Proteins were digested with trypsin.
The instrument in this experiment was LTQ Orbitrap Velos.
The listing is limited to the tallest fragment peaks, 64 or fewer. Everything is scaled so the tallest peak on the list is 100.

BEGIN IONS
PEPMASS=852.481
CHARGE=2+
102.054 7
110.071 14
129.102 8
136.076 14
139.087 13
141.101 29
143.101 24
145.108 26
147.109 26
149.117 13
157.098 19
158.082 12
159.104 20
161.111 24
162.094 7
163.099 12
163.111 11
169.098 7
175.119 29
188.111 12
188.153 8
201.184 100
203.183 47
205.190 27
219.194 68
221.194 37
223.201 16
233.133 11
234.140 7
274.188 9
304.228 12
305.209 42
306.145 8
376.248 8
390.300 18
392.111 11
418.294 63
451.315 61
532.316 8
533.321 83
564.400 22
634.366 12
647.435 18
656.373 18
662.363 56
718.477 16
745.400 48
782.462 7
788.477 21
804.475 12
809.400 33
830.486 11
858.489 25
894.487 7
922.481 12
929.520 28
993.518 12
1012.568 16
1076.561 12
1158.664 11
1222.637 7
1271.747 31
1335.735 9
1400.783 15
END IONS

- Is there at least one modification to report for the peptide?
  Yes. Mods: an iTRAQ 8-plex tag on the N-terminus, oxidation on M4, oxidation on M7 and an iTRAQ 8-plex tag on K9.

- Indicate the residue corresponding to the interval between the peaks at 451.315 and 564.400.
  Observed 113.085, residue mass 113.084, matched to leucine or isoleucine (L/I).

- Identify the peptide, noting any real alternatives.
  [+304.2054]-IDEM[+15.9949]IAM[+15.9949]LK[+304.2054]
Reliability: 99%
Competing matches: n/a

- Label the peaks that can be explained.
  102.054 [imm E] | 305.209 [cleaved tag] | 390.300 [a1] | 392.111 [internal DEM[+15.9949]] | 418.294 [b1] | 451.315 [y1] | 533.321 [b2] | 564.400 [y2] | 634.366 [a3] | 647.435 [y3-CH4SO] | 662.363 [b3] | 718.477 [y4-CH4SO] | 745.400 [b4-CH4SO] | 809.400 [b4] | 858.489 [b5-CH4SO] | 894.487 [a5] | 922.481 [b5] | 929.520 [b6-CH4SO] | 993.518 [b6] | 1076.561 [b7-CH4SO]